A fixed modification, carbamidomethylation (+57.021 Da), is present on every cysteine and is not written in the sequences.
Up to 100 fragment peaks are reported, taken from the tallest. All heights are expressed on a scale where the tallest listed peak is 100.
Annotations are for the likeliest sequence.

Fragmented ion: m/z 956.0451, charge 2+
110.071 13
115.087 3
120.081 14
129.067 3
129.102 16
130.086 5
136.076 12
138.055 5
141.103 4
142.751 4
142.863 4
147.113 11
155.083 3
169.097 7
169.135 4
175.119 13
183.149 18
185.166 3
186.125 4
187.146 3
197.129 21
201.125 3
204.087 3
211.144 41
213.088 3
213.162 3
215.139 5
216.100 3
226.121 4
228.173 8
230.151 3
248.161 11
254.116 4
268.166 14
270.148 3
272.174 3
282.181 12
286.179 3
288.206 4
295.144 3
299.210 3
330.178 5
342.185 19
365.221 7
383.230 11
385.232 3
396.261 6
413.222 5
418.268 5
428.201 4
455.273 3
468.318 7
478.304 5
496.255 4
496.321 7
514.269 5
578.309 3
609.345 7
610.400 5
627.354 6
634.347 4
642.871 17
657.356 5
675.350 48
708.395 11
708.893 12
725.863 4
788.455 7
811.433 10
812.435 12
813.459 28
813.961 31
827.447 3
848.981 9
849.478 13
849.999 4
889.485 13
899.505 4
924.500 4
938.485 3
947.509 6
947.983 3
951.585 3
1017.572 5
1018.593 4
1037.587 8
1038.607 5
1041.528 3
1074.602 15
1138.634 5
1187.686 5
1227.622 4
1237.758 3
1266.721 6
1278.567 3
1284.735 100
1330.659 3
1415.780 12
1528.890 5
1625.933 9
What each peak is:
y1-H2O	129.102
y1-NH3	130.086
internal-AP-CO	141.103
y1	147.113
internal-AP	169.097
internal-PL-CO	183.149
internal-GK	186.125
a2	187.146
b2-H2O	197.129
internal-PL	211.144
b2	215.139
y2-H2O	230.151
y2	248.161
b3-H2O	268.166
internal-TAP	270.148
internal-APL	282.181
b3	286.179
internal-LGK	299.210
internal-PLM	342.185
b4-H2O	365.221
b4	383.230
internal-PLGK	396.261
internal-APLM	413.222
y4	418.268
internal-LMPL	455.273
a5	468.318
b5-H2O	478.304
b5	496.321
b6-H2O	609.345
b6	627.354
y12++	642.871
y6	675.350
y13++	708.395
y13++ iso1	708.893
y15++	813.459
y15++ iso1	813.961
y16++	848.981
y16++ iso1	849.478
y8	889.485
y17++	899.505
y9	1017.572
y10	1074.602
y11	1187.686
y12-H2O	1266.721
y12	1284.735
y13	1415.780
y15	1625.933
Peptide candidates:
#1 ITAPLMPLGKTLPCGLTK 0.99
Mods: only the fixed ones | Precursor error: +1.2 ppm | Cleavages seen: 14 of 17 | From protein: Laminin subunit gamma-2 (LAMC2, Q13753) | Residues: 296-313 | Neutral mass: 1910.076 Da | Residues the ladder does not order: T11-L12, P13-C14, G15-L16

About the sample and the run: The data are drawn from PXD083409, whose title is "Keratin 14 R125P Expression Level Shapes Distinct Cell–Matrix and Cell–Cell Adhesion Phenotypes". This sample is of Homo sapiens origin. Experimental condition: material: integrin adhesion complexes from keratinocytes; time: 72 h culture; extract: DTBP-crosslinked integrin adhesion complex isolation, in-gel trypsin digestion. Protein cleavage by trypsin. What were the spectra measured on? Q Exactive HF.